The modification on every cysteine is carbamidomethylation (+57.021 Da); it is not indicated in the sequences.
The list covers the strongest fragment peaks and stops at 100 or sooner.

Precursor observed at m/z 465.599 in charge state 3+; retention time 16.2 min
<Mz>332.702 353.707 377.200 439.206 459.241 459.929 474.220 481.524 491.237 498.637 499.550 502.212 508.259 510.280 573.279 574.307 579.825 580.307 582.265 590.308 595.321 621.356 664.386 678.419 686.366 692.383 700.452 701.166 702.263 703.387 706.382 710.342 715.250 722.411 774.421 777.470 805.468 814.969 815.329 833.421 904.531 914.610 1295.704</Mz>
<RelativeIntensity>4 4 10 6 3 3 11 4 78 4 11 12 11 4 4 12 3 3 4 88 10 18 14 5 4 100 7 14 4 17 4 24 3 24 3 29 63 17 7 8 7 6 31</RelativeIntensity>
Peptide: VHRDLAIVNAMR [confident]
Molecular formula: C59H103N21O16S
Explained intensity: 70%
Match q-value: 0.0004
Precursor neutral mass: 1393.775 Da
Residues whose order the peaks leave open: R3-D4, A10-R12
Peak labels:
377.20: y3
474.22: y4-NH3
491.24: y4
508.26: b4
573.28: y5-NH3
579.83: y10(2+)
590.31: y5
621.36: b5
664.39: a6
686.37: y6-NH3
692.38: b6
703.39: y6
774.42: y7
777.47: a7
805.47: b7
904.53: b8
1295.70: y11

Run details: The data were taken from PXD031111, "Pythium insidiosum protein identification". The sample material stems from Pythium sp. PV So7. Digested with trypsin. Acquisition instrument: Bruker Daltonics micrOTOF series.